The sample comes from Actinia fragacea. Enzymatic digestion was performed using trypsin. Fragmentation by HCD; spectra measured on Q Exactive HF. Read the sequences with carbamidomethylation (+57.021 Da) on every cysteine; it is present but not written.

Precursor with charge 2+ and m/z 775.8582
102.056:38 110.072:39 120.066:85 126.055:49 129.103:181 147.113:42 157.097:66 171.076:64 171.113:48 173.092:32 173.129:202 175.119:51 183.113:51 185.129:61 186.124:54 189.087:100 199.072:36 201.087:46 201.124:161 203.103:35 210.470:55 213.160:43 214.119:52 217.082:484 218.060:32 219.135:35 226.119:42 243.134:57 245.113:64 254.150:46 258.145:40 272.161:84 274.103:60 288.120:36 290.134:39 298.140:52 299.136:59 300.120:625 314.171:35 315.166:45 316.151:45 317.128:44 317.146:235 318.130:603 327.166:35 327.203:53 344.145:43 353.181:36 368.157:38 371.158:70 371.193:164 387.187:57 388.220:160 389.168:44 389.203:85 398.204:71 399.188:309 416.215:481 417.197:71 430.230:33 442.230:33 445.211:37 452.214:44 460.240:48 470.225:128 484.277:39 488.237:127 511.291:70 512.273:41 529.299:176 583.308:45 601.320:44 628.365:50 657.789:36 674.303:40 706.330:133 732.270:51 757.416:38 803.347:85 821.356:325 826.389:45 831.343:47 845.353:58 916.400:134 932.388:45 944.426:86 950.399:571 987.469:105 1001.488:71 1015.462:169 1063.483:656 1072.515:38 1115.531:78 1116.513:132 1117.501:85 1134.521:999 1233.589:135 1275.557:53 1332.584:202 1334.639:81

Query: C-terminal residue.
Threonine, symbol T.

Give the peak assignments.
y1 120.066 | y2 219.135 | y6 706.330 | y7 821.356 | y8 950.399 | y9 1063.483 | y10 1134.521 | y11 1233.589 | y12 1334.639 | b2 217.082 | b3 318.130 | b4 417.197 | b5 488.237 | b6 601.320 | b9 1001.488 | b10 1115.531 | b11 1275.557 | b12 1332.584 | y1-18 102.056 | y2-18 201.124 | y3-18 258.145 | y7-18 803.347 | y8-18 932.388 | y10-18 1116.513 | y10-17 1117.501 | b2-18 199.072 | b3-18 300.120 | b4-18 399.188 | b5-18 470.225 | b6-18 583.308 | b12-18^2 657.789 | a2 189.087 | a3 290.134 | a4 389.203 | a5 460.240 | internal GV-28 129.103 | internal GV 157.097 | internal VA 171.113 | internal AL 185.129 | internal CG 218.060 | internal LE 243.134 | internal TVA-18 254.150 | internal TVA 272.161 | internal DTV-18 298.140 | internal ALE 314.171 | internal DTV 316.151 | internal CGV 317.128 | internal DTVA 387.187

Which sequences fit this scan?
TDTVALEDRNCGVT, probability 0.99

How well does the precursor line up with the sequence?
Since the calculated m/z is 775.8594, the error works out to -1.5 ppm.